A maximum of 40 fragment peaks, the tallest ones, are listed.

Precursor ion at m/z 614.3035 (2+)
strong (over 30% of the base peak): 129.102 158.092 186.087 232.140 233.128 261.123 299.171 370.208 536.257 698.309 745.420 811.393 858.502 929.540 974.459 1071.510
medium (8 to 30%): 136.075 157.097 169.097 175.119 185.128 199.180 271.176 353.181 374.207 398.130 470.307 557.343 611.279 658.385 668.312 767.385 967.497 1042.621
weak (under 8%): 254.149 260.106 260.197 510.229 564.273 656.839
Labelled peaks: 175.119 y1 +R; 232.140 y2 +G; 510.229 y4 +YD; 611.279 y5 +T; 698.309 y6 +S; 811.393 y7 +I; 974.459 y8 +Y; 1071.510 y9 +P; 536.257 y9++; 157.097 b2 +GV; 254.149 b3 +P; 158.092 y1-NH3; 129.102 a2; 374.207 int. PYI; 136.075 imm(Y)
First choice: GVPYISTYDGR
Est. probability: 99%
PTMs: none; Chemical formula: C55H82N14O18; Calculated monoisotopic mass: 1226.5932 Da; Error: -0.6 ppm; Bonds covered: 8 of 10; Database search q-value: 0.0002; Observed mass: 1226.592 Da; Stretches of unproven order: G1-V2, Y8-D9
Looks chimeric with: NALALSTSPVVR, charge 2, m/z 614.36; its peaks: 186.087 b2; 299.171 b3; 370.208 b4; 470.307 y4; 557.343 y5; 658.385 y6; 745.420 y7; 858.502 y8; 929.540 y9; 1042.621 y10

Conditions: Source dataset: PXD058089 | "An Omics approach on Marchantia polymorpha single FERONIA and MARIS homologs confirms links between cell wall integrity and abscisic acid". The sample was taken from Marchantia polymorpha. Sample conditions: run type: fraction series; material: thallus with rhizoids; pooled conditions: Tak-1, Tak-2, Mpfer-1, Mpmri-1; extract: strong cation exchange fractionation; fraction: SCX fraction 6. Digestion protease: trypsin. Peptides were fragmented with HCD and the spectra were recorded on Q Exactive Plus.